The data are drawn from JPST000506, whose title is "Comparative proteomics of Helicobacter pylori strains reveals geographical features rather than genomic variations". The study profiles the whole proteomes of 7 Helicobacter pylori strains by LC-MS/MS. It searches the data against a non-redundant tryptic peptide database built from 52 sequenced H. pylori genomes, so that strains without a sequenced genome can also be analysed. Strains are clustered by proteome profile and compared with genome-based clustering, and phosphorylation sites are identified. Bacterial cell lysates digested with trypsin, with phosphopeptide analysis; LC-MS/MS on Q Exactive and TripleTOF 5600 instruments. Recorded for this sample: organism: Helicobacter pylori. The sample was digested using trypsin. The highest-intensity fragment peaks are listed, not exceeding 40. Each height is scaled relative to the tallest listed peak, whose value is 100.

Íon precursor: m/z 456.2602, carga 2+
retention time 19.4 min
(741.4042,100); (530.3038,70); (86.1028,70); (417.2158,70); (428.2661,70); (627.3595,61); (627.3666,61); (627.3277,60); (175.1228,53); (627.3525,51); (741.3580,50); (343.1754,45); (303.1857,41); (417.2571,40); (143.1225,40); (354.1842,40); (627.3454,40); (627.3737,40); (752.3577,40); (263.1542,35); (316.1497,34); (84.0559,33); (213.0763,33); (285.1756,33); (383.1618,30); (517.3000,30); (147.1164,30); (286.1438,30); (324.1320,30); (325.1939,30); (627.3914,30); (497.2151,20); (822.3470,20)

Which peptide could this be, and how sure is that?
AVNPLNQR 0.99

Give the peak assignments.
mz,ion
417.2158,y3
530.3038,y4
627.3595,y5
741.4042,y6

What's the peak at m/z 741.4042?
m/z 741.4042 is assigned as y6, that is, the last 6 residues (NPLNQR), charge 1+.

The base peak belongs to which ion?
m/z 741.4042 represents y6, namely the last 6 residues (NPLNQR), charge 1+.